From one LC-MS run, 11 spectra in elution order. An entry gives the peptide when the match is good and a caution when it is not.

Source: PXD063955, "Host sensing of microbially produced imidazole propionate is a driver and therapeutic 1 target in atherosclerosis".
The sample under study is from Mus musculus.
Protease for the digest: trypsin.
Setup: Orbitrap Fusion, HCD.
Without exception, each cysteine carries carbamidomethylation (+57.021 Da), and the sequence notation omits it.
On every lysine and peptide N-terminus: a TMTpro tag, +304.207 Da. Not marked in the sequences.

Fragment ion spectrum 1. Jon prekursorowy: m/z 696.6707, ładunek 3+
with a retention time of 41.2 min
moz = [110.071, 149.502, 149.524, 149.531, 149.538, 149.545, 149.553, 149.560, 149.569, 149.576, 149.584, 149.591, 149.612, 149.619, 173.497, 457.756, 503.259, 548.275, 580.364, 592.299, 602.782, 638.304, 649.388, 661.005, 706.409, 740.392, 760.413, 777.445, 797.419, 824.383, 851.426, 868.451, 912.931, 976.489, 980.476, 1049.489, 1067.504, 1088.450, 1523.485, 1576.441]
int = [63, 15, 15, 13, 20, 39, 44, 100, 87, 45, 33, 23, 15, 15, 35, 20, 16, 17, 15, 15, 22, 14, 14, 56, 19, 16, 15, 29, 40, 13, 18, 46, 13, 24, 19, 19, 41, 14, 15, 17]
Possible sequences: none found

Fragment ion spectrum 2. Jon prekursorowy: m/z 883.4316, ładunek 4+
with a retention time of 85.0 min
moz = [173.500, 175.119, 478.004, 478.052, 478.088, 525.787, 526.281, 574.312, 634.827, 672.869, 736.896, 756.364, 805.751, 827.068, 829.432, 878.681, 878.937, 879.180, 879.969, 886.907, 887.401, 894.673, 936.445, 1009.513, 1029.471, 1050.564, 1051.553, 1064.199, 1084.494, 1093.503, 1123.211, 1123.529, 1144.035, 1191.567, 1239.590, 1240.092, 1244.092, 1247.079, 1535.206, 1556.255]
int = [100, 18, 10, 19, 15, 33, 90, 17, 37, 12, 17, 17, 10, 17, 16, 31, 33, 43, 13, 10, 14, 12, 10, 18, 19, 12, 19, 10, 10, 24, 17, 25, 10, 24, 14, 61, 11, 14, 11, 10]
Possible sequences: none found

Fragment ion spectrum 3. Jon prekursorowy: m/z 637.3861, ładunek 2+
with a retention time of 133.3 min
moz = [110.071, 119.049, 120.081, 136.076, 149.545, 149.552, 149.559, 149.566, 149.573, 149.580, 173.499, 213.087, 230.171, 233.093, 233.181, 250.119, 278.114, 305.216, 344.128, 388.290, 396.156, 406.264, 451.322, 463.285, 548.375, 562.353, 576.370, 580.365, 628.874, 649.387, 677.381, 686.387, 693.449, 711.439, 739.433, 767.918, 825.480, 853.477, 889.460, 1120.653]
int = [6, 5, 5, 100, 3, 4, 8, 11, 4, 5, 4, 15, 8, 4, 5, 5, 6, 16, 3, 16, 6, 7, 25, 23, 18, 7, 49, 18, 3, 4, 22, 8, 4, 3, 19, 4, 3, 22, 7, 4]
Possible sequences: unassigned

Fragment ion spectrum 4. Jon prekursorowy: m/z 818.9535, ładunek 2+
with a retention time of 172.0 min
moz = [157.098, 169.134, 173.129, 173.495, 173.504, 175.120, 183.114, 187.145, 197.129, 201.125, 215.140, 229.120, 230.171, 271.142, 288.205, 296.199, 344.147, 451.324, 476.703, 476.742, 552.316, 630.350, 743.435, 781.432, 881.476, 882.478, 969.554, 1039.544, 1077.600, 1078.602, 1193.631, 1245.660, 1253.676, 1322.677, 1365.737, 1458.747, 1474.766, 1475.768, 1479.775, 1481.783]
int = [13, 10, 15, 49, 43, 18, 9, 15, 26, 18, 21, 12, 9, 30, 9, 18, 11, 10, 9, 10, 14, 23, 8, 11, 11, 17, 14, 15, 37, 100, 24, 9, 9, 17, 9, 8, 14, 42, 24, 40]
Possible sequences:
  SFENSLGINVPR, 80%
Marked peaks: 175.120 -> y1; 1039.544 -> b7; 969.554 -> y9; 1245.660 -> y11; 1365.737 -> b10

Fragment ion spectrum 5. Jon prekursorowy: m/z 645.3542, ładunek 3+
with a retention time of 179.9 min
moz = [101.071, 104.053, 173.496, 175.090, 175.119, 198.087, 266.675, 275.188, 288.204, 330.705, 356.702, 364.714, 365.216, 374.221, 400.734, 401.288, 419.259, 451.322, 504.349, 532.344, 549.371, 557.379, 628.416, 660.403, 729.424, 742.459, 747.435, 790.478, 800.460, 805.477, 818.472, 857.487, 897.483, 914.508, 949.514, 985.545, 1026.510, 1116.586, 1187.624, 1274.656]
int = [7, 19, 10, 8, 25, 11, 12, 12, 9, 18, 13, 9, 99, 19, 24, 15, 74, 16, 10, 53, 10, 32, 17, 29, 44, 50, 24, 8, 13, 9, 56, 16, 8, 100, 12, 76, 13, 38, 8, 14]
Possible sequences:
  NLSHAGTMHTEK, 65%
Marked peaks: 985.545 -> b7; 419.259 -> b1; 818.472 -> y4; 532.344 -> b2; 1116.586 -> b8; 400.734 -> y4-H2O++; 104.053 -> imm(M); 451.322 -> y1; 800.460 -> y4-H2O; 949.514 -> y5; 504.349 -> a2

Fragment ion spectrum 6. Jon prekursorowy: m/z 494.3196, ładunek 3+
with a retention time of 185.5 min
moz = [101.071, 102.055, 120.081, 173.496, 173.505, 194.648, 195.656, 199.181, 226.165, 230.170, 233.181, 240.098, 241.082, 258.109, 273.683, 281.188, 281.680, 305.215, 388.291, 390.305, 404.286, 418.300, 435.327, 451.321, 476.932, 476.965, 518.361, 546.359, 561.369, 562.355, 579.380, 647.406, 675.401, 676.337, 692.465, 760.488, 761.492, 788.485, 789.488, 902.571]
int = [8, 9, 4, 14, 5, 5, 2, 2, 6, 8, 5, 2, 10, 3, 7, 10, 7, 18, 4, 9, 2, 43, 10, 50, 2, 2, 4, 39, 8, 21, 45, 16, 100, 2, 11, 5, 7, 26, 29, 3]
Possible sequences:
  LQELIQK as its M+1 isotope, 85%
Modified residues: only the fixed ones | Chemical formula: C55[13C]14H120N12[15N]4O18 | Monoisotopic mass: 1478.9318 Da | Explained intensity: 83%
Marked peaks: 675.401 -> b3; 451.321 -> y1; 579.380 -> y2; 418.300 -> b1; 546.359 -> b2; 789.488 -> b4 iso1; 788.485 -> b4; 562.355 -> y2-NH3; 305.215 -> cleaved tag; 647.406 -> a3; 692.465 -> y3; 390.305 -> a1; 102.055 -> imm(E); 101.071 -> imm(Q); 561.369 -> y2-H2O; 281.680 -> y2-NH3++; 761.492 -> a4 iso1; 226.165 -> y1++; 760.488 -> a4; 518.361 -> a2; 258.109 -> internal-QE; 240.098 -> internal-QE-H2O

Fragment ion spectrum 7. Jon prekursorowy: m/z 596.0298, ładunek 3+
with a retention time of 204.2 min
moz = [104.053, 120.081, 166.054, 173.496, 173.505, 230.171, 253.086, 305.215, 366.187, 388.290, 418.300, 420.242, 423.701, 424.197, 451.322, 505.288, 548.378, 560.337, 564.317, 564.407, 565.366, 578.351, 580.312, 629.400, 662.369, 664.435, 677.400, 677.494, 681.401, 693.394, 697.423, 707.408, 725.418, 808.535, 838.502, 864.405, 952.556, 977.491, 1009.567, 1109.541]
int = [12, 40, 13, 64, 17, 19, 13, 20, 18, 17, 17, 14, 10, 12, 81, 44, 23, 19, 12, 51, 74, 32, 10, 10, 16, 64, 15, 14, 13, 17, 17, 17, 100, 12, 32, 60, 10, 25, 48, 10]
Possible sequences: not identified

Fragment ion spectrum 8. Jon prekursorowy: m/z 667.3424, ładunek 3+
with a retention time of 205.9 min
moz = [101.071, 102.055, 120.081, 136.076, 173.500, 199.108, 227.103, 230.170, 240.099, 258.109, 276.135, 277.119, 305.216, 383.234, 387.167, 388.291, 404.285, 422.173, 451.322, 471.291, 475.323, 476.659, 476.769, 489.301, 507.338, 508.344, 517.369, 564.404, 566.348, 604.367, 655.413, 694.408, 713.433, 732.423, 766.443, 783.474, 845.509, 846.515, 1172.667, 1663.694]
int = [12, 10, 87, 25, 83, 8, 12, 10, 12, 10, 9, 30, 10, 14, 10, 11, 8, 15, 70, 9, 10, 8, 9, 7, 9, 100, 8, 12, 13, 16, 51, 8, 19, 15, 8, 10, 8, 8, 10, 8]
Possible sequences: no confident match

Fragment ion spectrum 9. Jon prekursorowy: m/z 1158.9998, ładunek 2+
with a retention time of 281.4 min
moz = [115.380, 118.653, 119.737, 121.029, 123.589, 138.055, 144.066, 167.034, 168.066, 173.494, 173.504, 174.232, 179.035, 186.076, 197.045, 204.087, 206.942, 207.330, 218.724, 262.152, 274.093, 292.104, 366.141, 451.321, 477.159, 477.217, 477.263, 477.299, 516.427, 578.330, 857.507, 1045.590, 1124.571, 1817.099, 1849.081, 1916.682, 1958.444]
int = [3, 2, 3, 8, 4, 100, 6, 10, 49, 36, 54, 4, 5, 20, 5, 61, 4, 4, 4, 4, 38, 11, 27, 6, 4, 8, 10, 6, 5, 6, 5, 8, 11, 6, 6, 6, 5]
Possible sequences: no confident match

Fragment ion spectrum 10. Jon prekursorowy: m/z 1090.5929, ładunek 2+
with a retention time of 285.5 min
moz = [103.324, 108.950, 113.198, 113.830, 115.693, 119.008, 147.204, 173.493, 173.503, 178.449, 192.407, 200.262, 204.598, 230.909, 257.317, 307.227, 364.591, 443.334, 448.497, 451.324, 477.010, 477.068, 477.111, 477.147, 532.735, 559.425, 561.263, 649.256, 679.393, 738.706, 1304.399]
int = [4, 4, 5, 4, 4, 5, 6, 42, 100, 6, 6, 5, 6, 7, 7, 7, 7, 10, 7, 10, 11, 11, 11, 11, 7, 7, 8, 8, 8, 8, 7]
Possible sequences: no peptide assigned

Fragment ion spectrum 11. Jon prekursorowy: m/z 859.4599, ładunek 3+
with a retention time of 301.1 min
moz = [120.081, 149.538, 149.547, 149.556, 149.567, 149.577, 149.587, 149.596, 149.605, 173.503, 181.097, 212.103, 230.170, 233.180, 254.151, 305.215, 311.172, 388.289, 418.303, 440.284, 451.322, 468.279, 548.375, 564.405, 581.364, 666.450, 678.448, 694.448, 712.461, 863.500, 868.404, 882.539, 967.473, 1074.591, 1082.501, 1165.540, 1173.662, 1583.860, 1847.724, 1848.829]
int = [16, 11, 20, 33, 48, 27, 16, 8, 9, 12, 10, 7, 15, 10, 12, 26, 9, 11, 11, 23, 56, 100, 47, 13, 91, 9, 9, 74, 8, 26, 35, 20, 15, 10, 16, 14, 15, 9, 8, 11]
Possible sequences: unidentified